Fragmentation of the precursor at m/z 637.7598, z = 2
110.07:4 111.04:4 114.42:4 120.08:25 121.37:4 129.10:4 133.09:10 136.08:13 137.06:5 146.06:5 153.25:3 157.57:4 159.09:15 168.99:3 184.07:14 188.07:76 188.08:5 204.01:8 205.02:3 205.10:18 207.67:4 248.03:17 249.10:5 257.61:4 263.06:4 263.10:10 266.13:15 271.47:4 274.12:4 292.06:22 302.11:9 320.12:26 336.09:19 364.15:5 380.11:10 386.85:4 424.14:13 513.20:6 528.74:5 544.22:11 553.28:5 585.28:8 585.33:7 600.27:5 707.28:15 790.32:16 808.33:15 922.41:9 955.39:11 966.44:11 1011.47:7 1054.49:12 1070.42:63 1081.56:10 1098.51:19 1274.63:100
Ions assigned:
205.10 y1
320.12 y2
266.13 b2
544.22 b4
707.28 b5
808.33 b6
955.39 b7
1070.42 b8
302.11 y2-18
249.10 b2-17
790.32 b6-18
364.15 int TFD
110.07 imm(H)
120.08 imm(F)
136.08 imm(Y)
159.09 imm(W)
Putative IDs:
1. HQYDYTFDW | 0.99
PTMs: none; Chemical formula: C61H71N13O18; Error: +0.8 ppm; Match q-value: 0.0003; Precursor neutral mass: 1273.505 Da; Order not shown by the fragments: H1-Q2, Y3-D4

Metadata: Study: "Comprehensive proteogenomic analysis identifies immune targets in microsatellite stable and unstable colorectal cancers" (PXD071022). This sample is of Homo sapiens origin. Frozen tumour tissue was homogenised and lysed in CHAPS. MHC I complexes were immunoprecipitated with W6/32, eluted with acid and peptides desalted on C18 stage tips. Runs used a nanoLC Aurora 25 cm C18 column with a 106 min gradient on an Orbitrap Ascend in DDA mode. Conditions of this sample: material: primary tumor tissue (colon); clinical group: gastrointestinal stromal tumor; extract: HLA class I peptides (W6/32 immunoprecipitation). No protease was added before measurement. The instrument was Orbitrap Ascend.